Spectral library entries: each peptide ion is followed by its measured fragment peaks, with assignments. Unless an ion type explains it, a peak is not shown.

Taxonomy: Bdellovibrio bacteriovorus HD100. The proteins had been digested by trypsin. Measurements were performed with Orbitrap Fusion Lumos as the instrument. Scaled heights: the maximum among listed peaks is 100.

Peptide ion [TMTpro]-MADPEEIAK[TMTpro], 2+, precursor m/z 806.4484
305.215 (14) (whole tag)
408.261 (6) (a1)
436.256 (19) (b1)
451.320 (21) (y1)
507.291 (17) (b2)
522.357 (21) (y2)
622.319 (100) (b3)
635.442 (12) (y3)
764.486 (7) (y4)
848.415 (8) (b5)
977.459 (16) (b6)
990.578 (68) (y6)
1090.549 (9) (b7)
1105.609 (6) (y7)
1161.586 (5) (b8)
1176.652 (5) (y8)
ID confidence: 0.99

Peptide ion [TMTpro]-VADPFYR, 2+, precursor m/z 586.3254
175.119 (7) (y1)
217.134 (2) (internal PF-28)
245.128 (3) (internal PF)
305.215 (3) (whole tag)
321.155 (5) (y2-17)
338.181 (2) (y2)
376.287 (2) (a1)
404.283 (5) (b1)
408.192 (1) (internal PFY)
468.224 (2) (y3-17)
475.320 (3) (b2)
565.276 (7) (y4-17)
582.302 (100) (y4)
590.346 (38) (b3)
687.398 (1) (b4)
806.473 (1) (a5)
834.469 (2) (b5)
ID confidence: 0.99